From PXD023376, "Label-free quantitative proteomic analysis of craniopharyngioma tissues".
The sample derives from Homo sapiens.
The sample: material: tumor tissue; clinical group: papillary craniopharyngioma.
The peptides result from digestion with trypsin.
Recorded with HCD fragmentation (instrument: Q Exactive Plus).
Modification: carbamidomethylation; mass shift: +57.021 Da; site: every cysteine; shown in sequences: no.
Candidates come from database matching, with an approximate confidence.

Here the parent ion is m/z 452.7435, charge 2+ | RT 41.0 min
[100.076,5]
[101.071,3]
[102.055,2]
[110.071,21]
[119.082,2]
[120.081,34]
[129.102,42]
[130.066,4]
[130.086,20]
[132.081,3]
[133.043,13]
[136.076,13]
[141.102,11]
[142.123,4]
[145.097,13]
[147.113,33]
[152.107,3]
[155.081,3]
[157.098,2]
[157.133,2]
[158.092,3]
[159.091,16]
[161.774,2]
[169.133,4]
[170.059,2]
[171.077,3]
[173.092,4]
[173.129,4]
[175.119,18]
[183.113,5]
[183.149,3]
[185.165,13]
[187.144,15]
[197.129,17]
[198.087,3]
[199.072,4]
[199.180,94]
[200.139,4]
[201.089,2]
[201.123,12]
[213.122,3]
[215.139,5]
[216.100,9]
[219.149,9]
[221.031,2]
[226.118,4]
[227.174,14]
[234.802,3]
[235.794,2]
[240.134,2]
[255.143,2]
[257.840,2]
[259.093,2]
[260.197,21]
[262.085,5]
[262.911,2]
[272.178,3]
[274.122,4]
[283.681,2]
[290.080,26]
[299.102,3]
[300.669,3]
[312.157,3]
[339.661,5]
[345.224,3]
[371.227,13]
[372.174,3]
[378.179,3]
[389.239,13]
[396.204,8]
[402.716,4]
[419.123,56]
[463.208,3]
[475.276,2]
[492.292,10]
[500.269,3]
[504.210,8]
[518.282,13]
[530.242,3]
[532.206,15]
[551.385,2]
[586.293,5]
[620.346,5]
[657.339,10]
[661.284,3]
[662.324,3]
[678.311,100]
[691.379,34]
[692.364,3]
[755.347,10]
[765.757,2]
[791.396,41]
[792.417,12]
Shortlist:
1. LLCEELK	0.65
2. LICEELK	0.35
I/L variants: identical fragment masses.
Peak labels (top candidate):
mz,ion
147.113,y1
260.197,y2
389.239,y3
518.282,y4
678.311,y5
339.661,y5(2+)
791.396,y6
396.204,y6(2+)
227.174,b2
129.102,y1-18
130.086,y1-17
371.227,y3-18
500.269,y4-18
661.284,y5-17
199.180,a2
372.174,internal EEL
419.123,internal CEE
532.206,internal LCEE
102.055,imm. E
133.043,imm. C(cam)